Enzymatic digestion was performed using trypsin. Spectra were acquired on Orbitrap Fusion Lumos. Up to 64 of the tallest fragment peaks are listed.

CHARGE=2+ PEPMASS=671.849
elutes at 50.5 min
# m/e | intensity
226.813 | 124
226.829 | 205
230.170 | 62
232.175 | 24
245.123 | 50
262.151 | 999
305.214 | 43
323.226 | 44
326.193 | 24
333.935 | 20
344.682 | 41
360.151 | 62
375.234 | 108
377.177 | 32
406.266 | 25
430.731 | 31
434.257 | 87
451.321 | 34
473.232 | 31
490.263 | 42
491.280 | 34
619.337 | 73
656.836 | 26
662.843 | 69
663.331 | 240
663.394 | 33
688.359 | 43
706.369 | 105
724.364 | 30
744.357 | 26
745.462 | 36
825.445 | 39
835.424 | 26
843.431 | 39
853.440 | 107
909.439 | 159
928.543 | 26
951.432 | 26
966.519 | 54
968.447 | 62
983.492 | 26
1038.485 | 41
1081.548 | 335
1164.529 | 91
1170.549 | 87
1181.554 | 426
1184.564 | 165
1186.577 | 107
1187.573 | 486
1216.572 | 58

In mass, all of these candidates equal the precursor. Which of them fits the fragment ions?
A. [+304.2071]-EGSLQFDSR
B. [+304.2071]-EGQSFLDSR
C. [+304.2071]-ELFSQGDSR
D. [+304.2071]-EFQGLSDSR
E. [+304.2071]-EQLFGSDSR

B; [+304.2071]-EGQSFLDSR. Matched b and y ion counts: 7 for A, 12 for B, 6 for C, 6 for D and 6 for E.

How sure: almost certain, 99%
Fragment annotation: 262.151 is y2, 377.177 is y3, 490.263 is y4, 724.364 is y6, 909.439 is y8, 434.257 is b1, 491.280 is b2, 619.337 is b3, 706.369 is b4, 853.440 is b5, 966.519 is b6, 1081.548 is b7, 245.123 is y2-NH3, 360.151 is y3-NH3, 473.232 is y4-NH3, 688.359 is b4-H2O, 835.424 is b5-H2O, 406.266 is a1, 825.445 is a5, 662.843 is precursor-H2O++, 663.331 is precursor-NH3++, 305.214 is cleaved tag